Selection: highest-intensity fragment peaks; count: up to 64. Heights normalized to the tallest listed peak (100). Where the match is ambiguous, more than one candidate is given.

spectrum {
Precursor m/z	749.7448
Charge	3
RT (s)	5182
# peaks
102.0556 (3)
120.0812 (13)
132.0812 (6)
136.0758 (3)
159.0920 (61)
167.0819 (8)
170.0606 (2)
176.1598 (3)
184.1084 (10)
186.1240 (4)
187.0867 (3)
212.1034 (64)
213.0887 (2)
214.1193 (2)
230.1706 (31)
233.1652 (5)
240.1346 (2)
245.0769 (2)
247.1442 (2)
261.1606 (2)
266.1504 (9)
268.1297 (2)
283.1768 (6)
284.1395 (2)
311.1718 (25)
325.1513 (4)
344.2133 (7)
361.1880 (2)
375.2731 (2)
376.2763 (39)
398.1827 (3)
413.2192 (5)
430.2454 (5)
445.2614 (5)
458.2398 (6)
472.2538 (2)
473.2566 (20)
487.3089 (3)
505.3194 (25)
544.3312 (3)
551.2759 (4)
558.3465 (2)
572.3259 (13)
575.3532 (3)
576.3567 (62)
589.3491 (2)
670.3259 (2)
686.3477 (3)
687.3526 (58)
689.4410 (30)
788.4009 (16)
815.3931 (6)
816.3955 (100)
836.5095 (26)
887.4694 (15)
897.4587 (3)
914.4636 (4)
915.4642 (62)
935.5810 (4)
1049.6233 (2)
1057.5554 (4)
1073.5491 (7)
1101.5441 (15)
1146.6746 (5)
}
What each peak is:
ion	m/z
immonium E	102.0556
immonium F	120.0812
immonium W	159.0920
int. PN-CO	184.1084
int. NV-CO	186.1240
int. PN	212.1034
int. NV	214.1193
whole tag	230.1706
int. FI-CO	233.1652
int. DE	245.0769
int. VF	247.1442
int. FI	261.1606
int. WP	284.1395
int. PNV	311.1718
b1	344.2133
int. NVF	361.1880
y1	376.2763
int. WPN	398.1827
a2	445.2614
int. PNVF	458.2398
b2	473.2566
y2-H2O	487.3089
y2	505.3194
a3	544.3312
y3-H2O	558.3465
b3	572.3259
y3	576.3567
b4-NH3	670.3259
b4	687.3526
y4	689.4410
a5	788.4009
b5	816.3955
y5	836.5095
a6	887.4694
b6-H2O	897.4587
b6	915.4642
y6	935.5810
y7	1049.6233
a7	1073.5491
b7	1101.5441
y8	1146.6746
Suggested sequence: (tmt)-NEVDEVWPNVFIAEK(tmt)
P(correct): 0.99
Elemental formula: C98[13C]8H161N21[15N]2O30 | Calculated monoisotopic mass: 2246.1989 Da | Share of listed intensity explained: 90% | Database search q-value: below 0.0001 | Taxon: Mus musculus | Measured neutral mass: 2246.213 Da

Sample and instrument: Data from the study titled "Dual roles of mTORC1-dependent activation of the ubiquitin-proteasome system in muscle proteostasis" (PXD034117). Sample source (organism): Mus musculus. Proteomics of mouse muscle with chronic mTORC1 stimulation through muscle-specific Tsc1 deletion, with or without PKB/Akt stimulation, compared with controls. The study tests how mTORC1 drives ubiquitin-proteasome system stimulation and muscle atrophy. enzyme=trypsin. The experiment used Q Exactive HF as its mass spectrometer.